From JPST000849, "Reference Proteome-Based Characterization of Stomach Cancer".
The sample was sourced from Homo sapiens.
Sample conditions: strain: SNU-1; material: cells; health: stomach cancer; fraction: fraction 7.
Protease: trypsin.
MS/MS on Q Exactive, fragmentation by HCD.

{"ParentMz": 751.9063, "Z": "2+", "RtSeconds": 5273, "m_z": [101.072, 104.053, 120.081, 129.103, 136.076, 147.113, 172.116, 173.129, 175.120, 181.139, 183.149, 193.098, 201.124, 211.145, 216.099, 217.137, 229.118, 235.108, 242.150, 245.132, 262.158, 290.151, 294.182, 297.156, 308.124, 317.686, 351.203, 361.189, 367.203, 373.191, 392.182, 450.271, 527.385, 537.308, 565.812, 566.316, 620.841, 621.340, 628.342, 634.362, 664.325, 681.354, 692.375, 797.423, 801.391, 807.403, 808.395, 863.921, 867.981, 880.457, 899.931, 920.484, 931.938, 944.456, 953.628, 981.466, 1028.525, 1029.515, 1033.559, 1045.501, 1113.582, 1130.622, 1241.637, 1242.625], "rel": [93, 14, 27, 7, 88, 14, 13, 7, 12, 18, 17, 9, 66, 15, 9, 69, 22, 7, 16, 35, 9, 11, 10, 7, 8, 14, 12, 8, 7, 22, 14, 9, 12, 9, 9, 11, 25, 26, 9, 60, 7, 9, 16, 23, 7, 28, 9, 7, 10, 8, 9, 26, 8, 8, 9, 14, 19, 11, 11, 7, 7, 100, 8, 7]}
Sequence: MLQPLLDNQVGFK
How sure: 99%
Competing matches: none in contention
Modifications: none; Elemental formula: C68H111N17O19S; Calculated mass: 1501.7963 Da; Mass error: +1.2 ppm; Explained intensity: 46%; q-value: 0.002; Protein: Proteasome subunit beta type-1 (PSMB1, P20618); Order not fixed by the main ion series: M1-L2, P4-L5, N8-Q9
Marked peaks: imm. Q = 101.072; imm. M = 104.053; imm. F = 120.081; y1-H2O+ = 129.103; y1+ = 147.113; a2+ = 217.137; b2+ = 245.132; y2+ = 294.182; y3+ = 351.203; b3+ = 373.191; y4+ = 450.271; y10++ = 565.812; y10++ isotope = 566.316; y11-H2O++ = 620.841; y11-H2O++ isotope = 621.340; int. PLLDNQ = 681.354; y6+ = 692.375; y7+ = 807.403; y8+ = 920.484; y10+ = 1130.622